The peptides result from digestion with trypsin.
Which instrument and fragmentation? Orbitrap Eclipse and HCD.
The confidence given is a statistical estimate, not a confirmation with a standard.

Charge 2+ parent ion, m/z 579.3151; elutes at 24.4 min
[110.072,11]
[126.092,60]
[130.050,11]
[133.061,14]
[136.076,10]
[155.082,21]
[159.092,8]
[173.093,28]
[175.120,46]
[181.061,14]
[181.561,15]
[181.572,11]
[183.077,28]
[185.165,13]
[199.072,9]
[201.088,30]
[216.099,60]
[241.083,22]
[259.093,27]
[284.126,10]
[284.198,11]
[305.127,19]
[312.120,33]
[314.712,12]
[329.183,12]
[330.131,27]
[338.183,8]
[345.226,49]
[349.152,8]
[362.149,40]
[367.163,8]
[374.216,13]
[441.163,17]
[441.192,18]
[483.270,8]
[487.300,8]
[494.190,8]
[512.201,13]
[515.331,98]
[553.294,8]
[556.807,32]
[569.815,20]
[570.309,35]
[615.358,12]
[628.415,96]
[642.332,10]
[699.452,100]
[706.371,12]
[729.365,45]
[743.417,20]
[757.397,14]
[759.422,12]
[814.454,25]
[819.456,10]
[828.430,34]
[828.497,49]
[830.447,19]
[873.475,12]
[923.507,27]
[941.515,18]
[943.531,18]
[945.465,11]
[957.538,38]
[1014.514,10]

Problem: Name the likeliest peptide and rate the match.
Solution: EAEEALK[Acetyl]K[Acetyl]R (probable)

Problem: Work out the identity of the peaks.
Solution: [(175.12, "y1"), (345.23, "y2"), (515.33, "y3"), (628.42, "y4"), (314.71, "y4^2+"), (699.45, "y5"), (828.50, "y6"), (957.54, "y7"), (201.09, "b2"), (330.13, "b3"), (183.08, "b2-H2O"), (312.12, "b3-H2O"), (441.16, "b4-H2O"), (512.20, "b5-H2O"), (173.09, "a2"), (570.31, "parent-H2O^2+"), (241.08, "internal EE-H2O"), (259.09, "internal EE"), (284.20, "internal LK[Acetyl]"), (126.09, "immonium K(ac)-NH3")]

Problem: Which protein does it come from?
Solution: Protein MLP1 (MLP1, Q02455), residues 1523 to 1531.